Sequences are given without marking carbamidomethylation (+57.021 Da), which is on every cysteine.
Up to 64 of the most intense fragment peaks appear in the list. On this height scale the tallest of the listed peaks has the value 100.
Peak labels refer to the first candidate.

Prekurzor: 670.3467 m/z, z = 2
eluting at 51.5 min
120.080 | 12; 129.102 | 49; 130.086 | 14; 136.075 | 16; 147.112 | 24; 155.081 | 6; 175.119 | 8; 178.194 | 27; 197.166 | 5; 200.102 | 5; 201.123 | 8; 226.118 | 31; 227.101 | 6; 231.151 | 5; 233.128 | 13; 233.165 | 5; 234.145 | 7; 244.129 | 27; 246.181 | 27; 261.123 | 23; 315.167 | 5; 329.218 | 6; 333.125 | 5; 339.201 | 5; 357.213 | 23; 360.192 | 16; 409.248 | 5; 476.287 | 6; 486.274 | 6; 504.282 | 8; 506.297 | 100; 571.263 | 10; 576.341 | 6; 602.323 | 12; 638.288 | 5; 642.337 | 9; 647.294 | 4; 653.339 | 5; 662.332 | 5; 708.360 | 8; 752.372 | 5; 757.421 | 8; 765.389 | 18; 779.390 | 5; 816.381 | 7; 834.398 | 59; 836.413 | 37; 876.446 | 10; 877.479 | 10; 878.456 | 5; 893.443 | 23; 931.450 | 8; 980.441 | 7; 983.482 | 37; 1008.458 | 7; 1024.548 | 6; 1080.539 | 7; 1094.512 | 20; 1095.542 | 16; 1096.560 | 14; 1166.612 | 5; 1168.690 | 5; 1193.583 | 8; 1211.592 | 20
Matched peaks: y1+ (147.11); y2+ (246.18); y3+ (409.25); y4+ (506.30); y6+ (708.36); y7+ (779.39); y8+ (836.41); y9+ (983.48); y10+ (1096.56); y11+ (1211.59); b2+ (244.13); b3+ (357.21); b4+ (504.28); b7++ (360.19); b8+ (834.40); b9+ (931.45); b10+ (1094.51); b11+ (1193.58); y1-H2O+ (129.10); y1-NH3+ (130.09); b2-H2O+ (226.12); b2-NH3+ (227.10); b3-H2O+ (339.20); b4-H2O+ (486.27); b8-H2O+ (816.38); a3+ (329.22); a4+ (476.29); internal-PY-CO (233.13); internal-PY (261.12); immonium F (120.08); immonium Y (136.08)
Assignment: KDIFGASDPYVK
Confidence: 0.99
Molecular formula: C62H94N14O19; Calculated mass: 1338.6820 Da; Intensity explained: 70%; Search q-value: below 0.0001; From protein: E3 ubiquitin-protein ligase NEDD4-like (NEDD4L, Q96PU5); Protein positions: 35-46; Order taken from the database: none
Likely co-fragmented peptide: MGSGIQYGDAALR, charge 2, m/z 669.83; its peaks: y1+ (175.12); b4+ (333.13); y6+ (602.32); y7+ (765.39); y8+ (893.44)

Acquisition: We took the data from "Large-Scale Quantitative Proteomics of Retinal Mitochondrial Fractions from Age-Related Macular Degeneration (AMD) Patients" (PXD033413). The sample was obtained from Homo sapiens. Peptides were generated by digestion with trypsin. The mass spectrometer used for acquisition was Orbitrap Fusion Lumos.